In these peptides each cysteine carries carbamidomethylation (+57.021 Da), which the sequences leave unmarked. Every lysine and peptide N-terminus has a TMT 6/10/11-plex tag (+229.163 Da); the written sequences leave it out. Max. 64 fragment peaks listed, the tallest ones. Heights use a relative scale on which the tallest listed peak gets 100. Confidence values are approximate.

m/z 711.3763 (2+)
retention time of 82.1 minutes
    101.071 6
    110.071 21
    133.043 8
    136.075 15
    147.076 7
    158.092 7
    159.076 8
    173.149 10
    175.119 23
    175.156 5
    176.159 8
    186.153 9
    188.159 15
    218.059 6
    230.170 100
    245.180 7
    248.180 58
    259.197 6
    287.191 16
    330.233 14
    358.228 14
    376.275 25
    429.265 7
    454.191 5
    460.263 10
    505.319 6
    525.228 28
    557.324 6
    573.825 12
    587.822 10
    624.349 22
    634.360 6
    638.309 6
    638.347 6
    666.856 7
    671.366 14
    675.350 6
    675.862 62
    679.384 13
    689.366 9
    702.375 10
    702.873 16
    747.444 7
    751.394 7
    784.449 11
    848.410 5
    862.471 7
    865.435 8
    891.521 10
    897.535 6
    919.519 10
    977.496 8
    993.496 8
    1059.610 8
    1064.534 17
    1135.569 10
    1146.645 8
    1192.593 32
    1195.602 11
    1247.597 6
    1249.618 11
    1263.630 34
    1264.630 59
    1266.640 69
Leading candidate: QAQNNM(ox)NK (fairly confident, 90%)
Mass error: -8.3 ppm
Intensity explained: 27%
Bonds covered: 5 of 7
Protein: Coiled-coil domain-containing protein 183 (Ccdc183, A2AJB1)
Residues: 391-398
Precursor neutral mass: 1420.738 Da
Assignments: 376.275 y1, 751.394 y4, 865.435 y5, 993.496 y6, 1064.534 y7, 358.228 b1, 429.265 b2, 557.324 b3, 671.366 b4, 848.410 y5-NH3, 330.233 a1, 679.384 parent-CH4SO++, 702.375 parent-H2O++, 702.873 parent-NH3++, 101.071 immonium Q, 230.170 whole tag

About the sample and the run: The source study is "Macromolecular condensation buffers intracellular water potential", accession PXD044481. Taxonomy: Mus musculus. Sample details: material: primary lung fibroblasts; tmt channels: control, hypoosmotic, hyperosmotic, low temperature, high temperature (duplicates) mixed in one run. The protease here was trypsin. Measured on Q Exactive (HCD).